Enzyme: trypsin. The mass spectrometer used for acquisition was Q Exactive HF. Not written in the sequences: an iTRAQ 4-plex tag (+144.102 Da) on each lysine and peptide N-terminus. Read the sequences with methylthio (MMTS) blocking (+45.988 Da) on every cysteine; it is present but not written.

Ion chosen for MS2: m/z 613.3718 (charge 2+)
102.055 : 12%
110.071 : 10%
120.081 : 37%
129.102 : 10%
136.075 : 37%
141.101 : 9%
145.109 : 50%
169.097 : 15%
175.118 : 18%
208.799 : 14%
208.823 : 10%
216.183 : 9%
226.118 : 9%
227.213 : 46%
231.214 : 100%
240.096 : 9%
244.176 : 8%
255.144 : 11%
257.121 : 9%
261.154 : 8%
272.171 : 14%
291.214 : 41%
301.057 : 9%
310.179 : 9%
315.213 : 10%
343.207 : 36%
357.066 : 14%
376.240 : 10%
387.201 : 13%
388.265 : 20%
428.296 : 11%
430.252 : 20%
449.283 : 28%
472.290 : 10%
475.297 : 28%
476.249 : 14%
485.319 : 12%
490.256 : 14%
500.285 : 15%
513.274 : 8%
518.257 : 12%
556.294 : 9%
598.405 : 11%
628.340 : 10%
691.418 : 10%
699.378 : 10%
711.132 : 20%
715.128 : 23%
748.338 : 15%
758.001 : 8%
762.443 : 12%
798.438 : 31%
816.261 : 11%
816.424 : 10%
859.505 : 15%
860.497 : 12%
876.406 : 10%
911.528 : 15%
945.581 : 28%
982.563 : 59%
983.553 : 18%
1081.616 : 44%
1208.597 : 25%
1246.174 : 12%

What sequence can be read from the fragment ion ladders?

The precursor appears at m/z 613.3718 with charge 2+; its neutral mass is 1224.729 Da.

The y-ion series, read from the C-terminus, with a start of 19.018 (water plus a proton):
y1 175.118: +156.100 = R
y2 272.171: +97.053 = P
y3 343.207: +71.036 = A
y ion 628.340: +285.133 = maybe E + R, or V + W; order not shown
y ion 798.438: +170.098 = maybe A + V, or G + L/I; order not shown
y ion 911.528: +113.090 = L/I
y ion 982.563: +71.035 = A
Gap between the last y ion and the whole peptide (MH+): 243.17 = V with the terminal +144.10

Stepping through the b ions from the N-terminus, beginning from a proton (1.007):
b1 244.176: +243.169 = V with the terminal +144.10
b2 315.213: +71.037 = A
b3 428.296: +113.083 = L/I
b4 485.319: +57.023 = G
b5 598.405: +113.086 = L/I

What the steps support is VALGL<285.133>APR; they leave the rest open. L is written for L/I.

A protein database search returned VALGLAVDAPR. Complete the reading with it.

AVD weighs 285.132, for the gap of 285.133.
The whole peptide comes to 1224.731 Da, against 1224.729 measured.

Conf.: secure, 99%
Interpreted peaks: 145.109 [whole tag], 175.118 [y1], 216.183 [a1], 244.176 [b1], 255.144 [y2-NH3], 272.171 [y2], 315.213 [b2], 343.207 [y3], 428.296 [b3], 485.319 [b4], 598.405 [b5], 628.340 [y6], 798.438 [y8], 911.528 [y9], 982.563 [y10]